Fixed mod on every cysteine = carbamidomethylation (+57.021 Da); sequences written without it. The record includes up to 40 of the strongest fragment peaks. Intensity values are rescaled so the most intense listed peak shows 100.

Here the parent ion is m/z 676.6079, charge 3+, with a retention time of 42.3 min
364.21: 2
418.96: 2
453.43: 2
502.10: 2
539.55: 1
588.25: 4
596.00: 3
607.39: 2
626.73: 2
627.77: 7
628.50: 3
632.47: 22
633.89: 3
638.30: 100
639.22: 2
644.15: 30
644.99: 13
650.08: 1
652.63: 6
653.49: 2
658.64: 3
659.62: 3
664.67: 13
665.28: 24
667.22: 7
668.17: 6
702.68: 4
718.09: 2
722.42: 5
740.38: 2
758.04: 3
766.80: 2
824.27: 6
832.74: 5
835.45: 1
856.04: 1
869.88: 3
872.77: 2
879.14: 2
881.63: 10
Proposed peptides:
1. EHDNEDLGDS[Phospho]AENHLPR - 0.99
Modifications: phosphorylation on S10
Precursor error: +0.0 ppm
Intensity explained: 22%
Backbone bonds with an ion: 2 of 16
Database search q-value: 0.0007
Source protein: Histidine-rich calcium-binding protein (Hrc, Q9WVE4)
Protein's organism: Mus musculus
Peaks accounted for:
m/z 453.43: y8-H3PO4^2
m/z 596.00: y11-H3PO4^2
m/z 632.47: b11^2
m/z 644.15: prec-H3PO4^3
m/z 881.63: y15^2

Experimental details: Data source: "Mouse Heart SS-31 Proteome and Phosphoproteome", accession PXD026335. Sample: Mus musculus. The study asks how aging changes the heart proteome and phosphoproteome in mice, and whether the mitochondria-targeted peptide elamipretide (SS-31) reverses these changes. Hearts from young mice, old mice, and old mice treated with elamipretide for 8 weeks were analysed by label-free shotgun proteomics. Recorded for this sample: material: heart; extract: phosphopeptide enrichment (Fe-IMAC); method: LTQ Orbitrap Velos, CID ion trap MS/MS. Protease for the digest: trypsin. The method of fragmentation was CID. The fragment scans are low resolution (about ±0.5 m/z).